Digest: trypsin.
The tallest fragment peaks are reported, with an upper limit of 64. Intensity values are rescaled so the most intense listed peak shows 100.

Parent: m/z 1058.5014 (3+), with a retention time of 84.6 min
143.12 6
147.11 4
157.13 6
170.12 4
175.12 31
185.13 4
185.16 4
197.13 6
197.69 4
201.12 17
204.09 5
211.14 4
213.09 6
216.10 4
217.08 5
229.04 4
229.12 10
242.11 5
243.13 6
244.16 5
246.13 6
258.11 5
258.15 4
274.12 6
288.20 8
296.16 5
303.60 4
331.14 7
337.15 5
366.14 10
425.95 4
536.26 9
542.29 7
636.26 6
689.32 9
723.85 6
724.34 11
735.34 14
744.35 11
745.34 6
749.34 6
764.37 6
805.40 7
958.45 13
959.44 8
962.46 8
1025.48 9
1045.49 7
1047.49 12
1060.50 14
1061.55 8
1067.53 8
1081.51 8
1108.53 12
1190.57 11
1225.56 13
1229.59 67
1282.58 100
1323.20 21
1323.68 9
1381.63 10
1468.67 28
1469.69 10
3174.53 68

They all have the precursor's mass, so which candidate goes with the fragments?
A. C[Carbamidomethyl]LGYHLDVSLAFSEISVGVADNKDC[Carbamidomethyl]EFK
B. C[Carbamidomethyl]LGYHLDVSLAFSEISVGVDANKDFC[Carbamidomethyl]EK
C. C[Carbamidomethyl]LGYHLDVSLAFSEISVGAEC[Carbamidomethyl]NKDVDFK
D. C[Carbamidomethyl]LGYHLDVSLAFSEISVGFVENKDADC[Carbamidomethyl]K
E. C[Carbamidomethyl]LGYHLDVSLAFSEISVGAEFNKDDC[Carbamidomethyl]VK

Answer: E
For the b and y ions, the match counts are 12 for A, 12 for B, 13 for C, 12 for D and 15 for E.

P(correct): 0.99
Peak assignments: 147.11 y1; 157.13 internal LA-CO; 185.13 internal LA; 201.12 internal SL; 217.08 internal SE; 229.12 internal LD; 243.13 internal EI; 246.13 a2; 258.11 internal GAE; 274.12 b2; 331.14 b3; 636.26 y5; 744.35 b6; 764.37 y6; 958.45 b8; 1025.48 y8; 1045.49 b9; 1108.53 y20^2+; 1225.56 y10; 1229.59 b11; 1282.58 y11; 1381.63 y12; 1468.67 y13